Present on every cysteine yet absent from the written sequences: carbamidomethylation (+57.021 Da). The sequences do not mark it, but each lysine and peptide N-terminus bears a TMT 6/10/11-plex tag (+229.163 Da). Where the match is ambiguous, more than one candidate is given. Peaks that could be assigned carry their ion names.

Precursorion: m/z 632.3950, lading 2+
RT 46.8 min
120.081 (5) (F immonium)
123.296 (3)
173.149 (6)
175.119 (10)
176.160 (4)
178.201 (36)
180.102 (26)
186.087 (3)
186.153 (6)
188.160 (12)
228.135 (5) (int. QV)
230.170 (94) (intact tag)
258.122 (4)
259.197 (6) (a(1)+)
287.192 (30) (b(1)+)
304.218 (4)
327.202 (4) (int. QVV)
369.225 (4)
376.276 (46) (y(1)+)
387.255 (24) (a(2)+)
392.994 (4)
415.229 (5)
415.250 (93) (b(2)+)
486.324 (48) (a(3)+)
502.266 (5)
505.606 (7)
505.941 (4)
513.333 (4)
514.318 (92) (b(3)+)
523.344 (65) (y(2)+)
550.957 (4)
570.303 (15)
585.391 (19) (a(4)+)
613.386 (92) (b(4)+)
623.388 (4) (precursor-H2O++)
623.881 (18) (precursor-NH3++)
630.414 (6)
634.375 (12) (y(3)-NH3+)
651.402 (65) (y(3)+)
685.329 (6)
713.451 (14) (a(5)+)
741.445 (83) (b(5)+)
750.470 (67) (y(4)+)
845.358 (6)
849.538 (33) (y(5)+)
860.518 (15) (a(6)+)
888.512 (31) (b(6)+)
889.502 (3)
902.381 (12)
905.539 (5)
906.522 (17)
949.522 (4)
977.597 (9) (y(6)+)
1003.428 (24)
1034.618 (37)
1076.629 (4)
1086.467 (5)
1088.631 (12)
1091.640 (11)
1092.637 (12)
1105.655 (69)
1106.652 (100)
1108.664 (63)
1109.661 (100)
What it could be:
1. GQVVQFK (99%)
Modifications: only the fixed ones
Elemental formula: C53[13C]8H100N12[15N]2O14
Precursor error: +0.2 ppm
Cleavages seen: 6 of 6
Protein match: Lipoamide acyltransferase component of branched-chain alpha-keto acid dehydrogenase complex, mitochondrial (Dbt, P53395)
Protein's organism: Mus musculus
Neutral mass: 1262.775 Da

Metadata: Source organism: Mus musculus. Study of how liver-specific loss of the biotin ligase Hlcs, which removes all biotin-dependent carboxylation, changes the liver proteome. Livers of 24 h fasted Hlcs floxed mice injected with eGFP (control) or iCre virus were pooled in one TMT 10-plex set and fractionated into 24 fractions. Conditions of this sample: run type: fraction series; material: liver; genotype: Hlcs floxed; time: 24 h fasted; tmt mix: eGFP-injected control and iCre-injected Hlcs liver knockout; fraction: 10. Protease used: trypsin. The instrument was Orbitrap Fusion Lumos, and the fragmentation method was HCD.